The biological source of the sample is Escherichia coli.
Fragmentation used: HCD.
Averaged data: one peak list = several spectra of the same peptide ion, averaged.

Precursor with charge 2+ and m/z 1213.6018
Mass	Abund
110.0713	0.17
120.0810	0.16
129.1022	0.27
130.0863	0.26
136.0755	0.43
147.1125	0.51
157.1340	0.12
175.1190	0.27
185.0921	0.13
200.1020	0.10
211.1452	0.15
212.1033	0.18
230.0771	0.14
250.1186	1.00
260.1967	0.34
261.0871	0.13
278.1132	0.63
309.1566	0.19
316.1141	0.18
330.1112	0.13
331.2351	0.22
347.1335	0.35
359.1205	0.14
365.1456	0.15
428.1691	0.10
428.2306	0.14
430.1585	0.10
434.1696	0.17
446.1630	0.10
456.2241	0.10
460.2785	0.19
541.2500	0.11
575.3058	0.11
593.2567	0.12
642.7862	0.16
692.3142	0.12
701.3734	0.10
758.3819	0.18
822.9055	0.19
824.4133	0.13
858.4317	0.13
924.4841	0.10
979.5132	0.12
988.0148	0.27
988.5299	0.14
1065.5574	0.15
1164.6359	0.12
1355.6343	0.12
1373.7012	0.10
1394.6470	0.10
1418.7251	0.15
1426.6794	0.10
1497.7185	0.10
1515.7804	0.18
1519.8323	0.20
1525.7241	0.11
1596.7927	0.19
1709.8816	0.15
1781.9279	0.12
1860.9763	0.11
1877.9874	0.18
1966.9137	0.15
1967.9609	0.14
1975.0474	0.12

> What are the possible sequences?
NYSSPPNFGAQVVAAVLNDEALK with a sodium ion in place of a proton (+21.982 Da); the site is not settled (prob. 99%)

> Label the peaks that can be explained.
m/z 120.0810: immonium F
m/z 129.1022: y1-H2O
m/z 130.0863: y1-NH3
m/z 136.0755: immonium Y
m/z 147.1125: y1
m/z 185.0921: int(SP)
m/z 200.1020: int(AQ)
m/z 212.1033: int(PN)
m/z 250.1186: a2
m/z 260.1967: y2
m/z 261.0871: b2-NH3
m/z 278.1132: b2
m/z 309.1566: int(PPN)
m/z 331.2351: y3
m/z 347.1335: b3-H2O
m/z 365.1456: b3
m/z 434.1696: b4-H2O
m/z 456.2241: int(PPNF)
m/z 460.2785: y4
m/z 824.4133: y7
m/z 979.5132: y19-NH3++
m/z 988.0148: y19++
m/z 988.5299: y19++ M+1
m/z 1065.5574: y10
m/z 1164.6359: y11
m/z 1519.8323: y15
m/z 1860.9763: y18-NH3
m/z 1877.9874: y18
m/z 1966.9137: b19
m/z 1975.0474: y19